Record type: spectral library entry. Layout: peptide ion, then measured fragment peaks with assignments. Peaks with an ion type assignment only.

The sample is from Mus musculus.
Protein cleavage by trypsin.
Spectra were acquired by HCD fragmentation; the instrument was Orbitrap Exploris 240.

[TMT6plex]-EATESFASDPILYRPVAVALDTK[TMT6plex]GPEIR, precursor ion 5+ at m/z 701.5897
(120.0806,999) (imm. F), (175.1187,90) (y1), (183.1489,107) (PI-CO internal), (211.1439,48) (PI internal), (230.1696,49) (cleaved tag), (288.2027,177) (y2), (359.2125,43) (b1), (430.2495,79) (b2), (513.2871,60) (b3-H2O), (515.3163,240) (y7(2+))
(531.2975,138) (b3), (632.3453,48) (a4), (660.3400,290) (b4), (672.0588,47) (y16(3+)), (709.7537,135) (y17(3+)), (729.3611,367) (b5-H2O), (747.3717,447) (b5), (747.4470,64) (y18(3+)), (747.7827,118) (y18(3+) 13C), (779.7994,800) (y19(3+))
(818.1420,68) (y20(3+)), (847.1528,148) (y21(3+)), (847.4867,273) (y21(3+) 13C), (848.0034,108) (y14(2+)), (866.4454,39) (a6), (870.8313,95) (y22(3+)), (871.1657,202) (y22(3+) 13C), (876.4294,50) (b6-H2O), (894.4398,122) (b6), (965.4767,39) (b7)
(1167.5374,38) (b9)
Assignment confidence: 99%

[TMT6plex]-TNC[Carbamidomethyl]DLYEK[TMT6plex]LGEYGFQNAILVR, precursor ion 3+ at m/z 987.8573
(120.0806,116) (imm. F), (136.0755,149) (imm. Y), (175.1187,788) (y1), (230.1693,782) (cleaved tag), (331.2173,147) (b1), (387.2709,176) (y3), (685.4344,139) (y6), (720.3181,999) (b4), (741.8864,575) (b8(2+)), (798.4296,321) (b9(2+))
(813.4935,115) (y7), (826.9387,183) (b10(2+)), (833.4026,337) (b5), (891.4607,440) (b11(2+)), (919.0291,261) (y14(2+)), (972.9934,210) (b12(2+)), (981.8522,140) (prec-H2O(3+)), (982.1846,317) (prec-NH3(3+)), (996.4656,181) (b6), (1001.5023,239) (b13(2+))
(1017.5822,375) (y9), (1065.0817,116) (y16(2+)), (1075.0371,193) (b14(2+)), (1121.6248,337) (y17(2+)), (1125.5029,261) (b7), (1139.0679,179) (b15(2+)), (1180.6475,467) (y10), (1196.0892,217) (b16(2+)), (1231.6069,225) (b17(2+)), (1309.6918,131) (y11)
(1366.7078,924) (y12), (1479.7948,363) (y13)
Assignment confidence: 99%